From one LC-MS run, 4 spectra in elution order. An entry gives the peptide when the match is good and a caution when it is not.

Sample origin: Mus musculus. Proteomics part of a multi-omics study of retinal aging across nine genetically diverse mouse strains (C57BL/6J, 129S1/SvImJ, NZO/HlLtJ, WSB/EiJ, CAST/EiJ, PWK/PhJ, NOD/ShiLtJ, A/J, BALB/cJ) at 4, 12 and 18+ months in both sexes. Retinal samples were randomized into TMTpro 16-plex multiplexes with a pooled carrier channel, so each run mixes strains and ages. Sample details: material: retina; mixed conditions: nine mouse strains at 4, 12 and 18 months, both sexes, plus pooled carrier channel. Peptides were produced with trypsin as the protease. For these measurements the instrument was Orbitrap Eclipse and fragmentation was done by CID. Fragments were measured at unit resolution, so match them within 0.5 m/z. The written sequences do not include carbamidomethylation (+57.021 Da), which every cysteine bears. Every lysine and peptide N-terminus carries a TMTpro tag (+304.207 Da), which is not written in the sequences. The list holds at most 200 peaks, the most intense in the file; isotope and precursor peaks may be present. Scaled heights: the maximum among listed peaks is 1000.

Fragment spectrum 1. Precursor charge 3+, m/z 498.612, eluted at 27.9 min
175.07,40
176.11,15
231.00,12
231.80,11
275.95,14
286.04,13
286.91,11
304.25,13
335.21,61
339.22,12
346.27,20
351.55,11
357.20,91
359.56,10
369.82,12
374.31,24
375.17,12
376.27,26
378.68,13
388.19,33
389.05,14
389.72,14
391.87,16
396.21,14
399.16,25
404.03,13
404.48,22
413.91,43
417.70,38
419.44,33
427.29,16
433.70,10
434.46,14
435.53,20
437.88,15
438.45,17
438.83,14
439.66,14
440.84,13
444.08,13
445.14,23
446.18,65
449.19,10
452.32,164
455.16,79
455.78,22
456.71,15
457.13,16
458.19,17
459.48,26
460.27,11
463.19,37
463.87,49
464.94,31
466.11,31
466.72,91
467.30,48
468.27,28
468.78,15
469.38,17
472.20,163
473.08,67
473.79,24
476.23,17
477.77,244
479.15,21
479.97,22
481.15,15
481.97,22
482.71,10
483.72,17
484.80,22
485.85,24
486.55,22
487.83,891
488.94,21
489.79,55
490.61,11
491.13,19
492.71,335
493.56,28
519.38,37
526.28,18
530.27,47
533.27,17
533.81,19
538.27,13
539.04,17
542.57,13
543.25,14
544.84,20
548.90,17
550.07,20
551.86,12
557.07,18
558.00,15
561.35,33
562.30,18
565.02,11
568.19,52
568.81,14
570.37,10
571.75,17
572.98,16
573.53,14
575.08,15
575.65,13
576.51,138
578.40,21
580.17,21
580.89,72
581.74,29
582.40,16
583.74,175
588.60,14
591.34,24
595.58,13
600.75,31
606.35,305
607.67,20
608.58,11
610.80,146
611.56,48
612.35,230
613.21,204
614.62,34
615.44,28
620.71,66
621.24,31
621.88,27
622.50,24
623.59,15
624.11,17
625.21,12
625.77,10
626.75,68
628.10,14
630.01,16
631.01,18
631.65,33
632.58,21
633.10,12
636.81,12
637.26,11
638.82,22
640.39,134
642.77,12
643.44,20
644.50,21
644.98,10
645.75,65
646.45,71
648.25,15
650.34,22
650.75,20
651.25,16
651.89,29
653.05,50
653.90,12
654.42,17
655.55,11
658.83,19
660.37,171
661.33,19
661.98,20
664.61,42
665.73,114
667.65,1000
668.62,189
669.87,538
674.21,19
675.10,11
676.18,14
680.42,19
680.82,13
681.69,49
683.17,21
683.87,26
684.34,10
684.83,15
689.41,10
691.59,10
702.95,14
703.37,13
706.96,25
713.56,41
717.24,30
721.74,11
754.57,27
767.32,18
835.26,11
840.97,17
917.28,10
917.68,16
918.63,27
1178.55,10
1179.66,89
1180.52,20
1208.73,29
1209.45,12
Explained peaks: no assignments
Rank 1: no reliable match

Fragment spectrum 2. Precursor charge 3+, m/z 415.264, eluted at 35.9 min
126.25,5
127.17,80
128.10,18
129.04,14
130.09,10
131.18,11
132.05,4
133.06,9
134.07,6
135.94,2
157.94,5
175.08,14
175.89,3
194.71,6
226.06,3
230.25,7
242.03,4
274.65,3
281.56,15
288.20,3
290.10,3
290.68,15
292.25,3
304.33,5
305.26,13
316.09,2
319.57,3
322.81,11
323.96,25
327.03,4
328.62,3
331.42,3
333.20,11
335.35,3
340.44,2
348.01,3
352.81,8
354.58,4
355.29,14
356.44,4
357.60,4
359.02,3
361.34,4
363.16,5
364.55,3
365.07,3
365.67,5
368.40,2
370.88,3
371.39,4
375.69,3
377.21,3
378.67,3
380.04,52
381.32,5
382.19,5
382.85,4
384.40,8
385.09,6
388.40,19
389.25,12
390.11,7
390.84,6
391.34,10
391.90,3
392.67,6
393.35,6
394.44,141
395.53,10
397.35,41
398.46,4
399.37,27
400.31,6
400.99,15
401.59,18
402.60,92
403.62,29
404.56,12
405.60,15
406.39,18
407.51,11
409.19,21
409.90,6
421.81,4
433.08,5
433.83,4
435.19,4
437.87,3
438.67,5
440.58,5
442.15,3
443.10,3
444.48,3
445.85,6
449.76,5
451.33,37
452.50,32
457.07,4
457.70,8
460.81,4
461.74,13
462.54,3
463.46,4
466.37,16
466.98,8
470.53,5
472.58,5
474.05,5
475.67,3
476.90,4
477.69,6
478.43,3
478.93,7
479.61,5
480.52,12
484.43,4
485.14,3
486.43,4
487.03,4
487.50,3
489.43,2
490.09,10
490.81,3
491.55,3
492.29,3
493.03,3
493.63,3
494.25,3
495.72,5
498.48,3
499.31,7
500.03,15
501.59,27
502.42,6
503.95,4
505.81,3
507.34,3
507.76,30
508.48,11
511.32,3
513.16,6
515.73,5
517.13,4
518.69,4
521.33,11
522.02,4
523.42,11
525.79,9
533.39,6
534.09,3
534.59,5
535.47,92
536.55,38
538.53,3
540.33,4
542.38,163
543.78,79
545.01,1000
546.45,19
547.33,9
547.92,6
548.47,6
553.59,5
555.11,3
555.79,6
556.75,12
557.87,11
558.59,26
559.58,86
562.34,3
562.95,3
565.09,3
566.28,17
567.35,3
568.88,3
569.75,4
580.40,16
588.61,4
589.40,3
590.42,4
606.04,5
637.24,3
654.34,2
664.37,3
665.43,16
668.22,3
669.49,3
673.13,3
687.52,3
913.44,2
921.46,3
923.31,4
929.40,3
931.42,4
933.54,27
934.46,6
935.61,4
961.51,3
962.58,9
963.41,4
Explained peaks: no assignments
Rank 1: unassigned

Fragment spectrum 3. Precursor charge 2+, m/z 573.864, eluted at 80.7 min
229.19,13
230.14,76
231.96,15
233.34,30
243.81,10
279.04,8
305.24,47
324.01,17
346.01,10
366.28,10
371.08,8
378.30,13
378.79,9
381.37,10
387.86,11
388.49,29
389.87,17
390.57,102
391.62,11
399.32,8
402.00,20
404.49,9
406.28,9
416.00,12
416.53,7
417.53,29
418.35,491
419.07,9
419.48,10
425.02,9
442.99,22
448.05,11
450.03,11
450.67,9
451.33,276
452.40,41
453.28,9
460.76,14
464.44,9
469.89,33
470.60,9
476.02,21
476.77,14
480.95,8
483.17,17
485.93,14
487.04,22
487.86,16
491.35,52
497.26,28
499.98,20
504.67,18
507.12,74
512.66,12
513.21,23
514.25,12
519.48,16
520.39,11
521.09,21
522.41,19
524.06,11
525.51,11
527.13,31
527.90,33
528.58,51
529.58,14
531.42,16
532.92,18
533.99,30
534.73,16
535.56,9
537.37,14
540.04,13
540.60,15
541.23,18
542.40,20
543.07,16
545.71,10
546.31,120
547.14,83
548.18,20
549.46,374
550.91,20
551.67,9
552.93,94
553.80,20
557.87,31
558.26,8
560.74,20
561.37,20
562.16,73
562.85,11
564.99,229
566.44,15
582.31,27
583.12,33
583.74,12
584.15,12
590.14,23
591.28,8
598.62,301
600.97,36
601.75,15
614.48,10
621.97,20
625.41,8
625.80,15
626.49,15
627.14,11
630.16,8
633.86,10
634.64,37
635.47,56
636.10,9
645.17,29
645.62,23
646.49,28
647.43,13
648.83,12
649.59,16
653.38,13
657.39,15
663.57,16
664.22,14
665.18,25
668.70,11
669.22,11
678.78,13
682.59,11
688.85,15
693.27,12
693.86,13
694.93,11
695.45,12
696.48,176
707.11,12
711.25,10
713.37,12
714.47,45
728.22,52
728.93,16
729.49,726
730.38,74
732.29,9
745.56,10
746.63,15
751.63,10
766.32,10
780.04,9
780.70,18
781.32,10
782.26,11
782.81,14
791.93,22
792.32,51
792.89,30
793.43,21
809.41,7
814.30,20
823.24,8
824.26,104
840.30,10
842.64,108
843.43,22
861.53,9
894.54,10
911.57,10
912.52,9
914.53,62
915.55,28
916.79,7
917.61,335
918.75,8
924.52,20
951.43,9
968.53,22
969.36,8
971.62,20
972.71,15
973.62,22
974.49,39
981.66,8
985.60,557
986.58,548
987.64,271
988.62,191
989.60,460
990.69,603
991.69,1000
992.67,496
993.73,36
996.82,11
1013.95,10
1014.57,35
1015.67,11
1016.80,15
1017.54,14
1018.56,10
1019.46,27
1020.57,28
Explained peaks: no assignments
Rank 1: unknown

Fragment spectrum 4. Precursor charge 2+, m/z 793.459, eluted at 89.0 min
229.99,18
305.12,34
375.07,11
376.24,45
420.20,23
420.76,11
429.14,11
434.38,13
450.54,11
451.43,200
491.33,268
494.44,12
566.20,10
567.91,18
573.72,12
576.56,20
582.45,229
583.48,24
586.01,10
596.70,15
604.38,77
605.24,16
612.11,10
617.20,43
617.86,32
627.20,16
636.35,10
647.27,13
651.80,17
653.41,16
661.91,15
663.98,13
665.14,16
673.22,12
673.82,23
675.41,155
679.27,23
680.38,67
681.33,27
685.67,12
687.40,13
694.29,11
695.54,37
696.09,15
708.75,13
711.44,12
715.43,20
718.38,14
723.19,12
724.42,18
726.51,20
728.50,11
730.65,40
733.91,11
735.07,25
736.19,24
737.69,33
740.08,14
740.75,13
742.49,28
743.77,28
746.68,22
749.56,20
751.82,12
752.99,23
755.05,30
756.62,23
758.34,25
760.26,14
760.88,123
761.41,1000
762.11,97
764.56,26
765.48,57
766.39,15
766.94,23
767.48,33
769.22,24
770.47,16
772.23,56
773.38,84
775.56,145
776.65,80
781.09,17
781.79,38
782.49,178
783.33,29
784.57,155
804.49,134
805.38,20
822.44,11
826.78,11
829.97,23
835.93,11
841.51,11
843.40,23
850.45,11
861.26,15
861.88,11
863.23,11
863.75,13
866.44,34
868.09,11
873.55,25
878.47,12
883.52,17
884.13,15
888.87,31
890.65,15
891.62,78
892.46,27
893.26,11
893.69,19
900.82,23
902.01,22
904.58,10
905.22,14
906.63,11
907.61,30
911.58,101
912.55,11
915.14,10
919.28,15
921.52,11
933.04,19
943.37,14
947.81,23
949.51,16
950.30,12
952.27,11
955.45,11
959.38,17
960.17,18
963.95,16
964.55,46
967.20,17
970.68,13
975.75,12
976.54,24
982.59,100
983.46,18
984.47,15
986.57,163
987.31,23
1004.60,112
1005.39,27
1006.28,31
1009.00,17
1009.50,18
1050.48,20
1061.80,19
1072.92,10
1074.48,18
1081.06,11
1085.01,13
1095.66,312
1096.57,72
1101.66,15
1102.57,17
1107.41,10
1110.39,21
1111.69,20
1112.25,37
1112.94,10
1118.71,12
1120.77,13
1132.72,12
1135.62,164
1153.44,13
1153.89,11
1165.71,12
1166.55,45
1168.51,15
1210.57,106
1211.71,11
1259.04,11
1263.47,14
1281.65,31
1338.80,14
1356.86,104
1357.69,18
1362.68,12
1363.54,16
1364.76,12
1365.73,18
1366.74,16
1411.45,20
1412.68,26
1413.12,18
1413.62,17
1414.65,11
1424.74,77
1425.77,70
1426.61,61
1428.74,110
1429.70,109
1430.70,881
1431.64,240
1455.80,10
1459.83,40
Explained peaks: 451.43: y1+; 582.45: y2+; 695.54: y3+; 782.49: y4+; 911.58: y5+; 675.41: b3+; 804.49: b4+; 891.62: b5+; 1004.60: b6+; 1135.62: b7+; 764.56: y4-H2O+; 765.48: y4-NH3+; 873.55: b5-H2O+; 986.57: b6-H2O+; 784.57: prec-H2O++; 583.48: y2+ isotope; 766.39: y4-NH3+ isotope; 783.33: y4+ isotope; 805.38: b4+ isotope; 892.46: b5+ isotope; 912.55: y5+ isotope
Rank 1: QELESLMK
Probability correct: 75%
Next best: none of these - 25%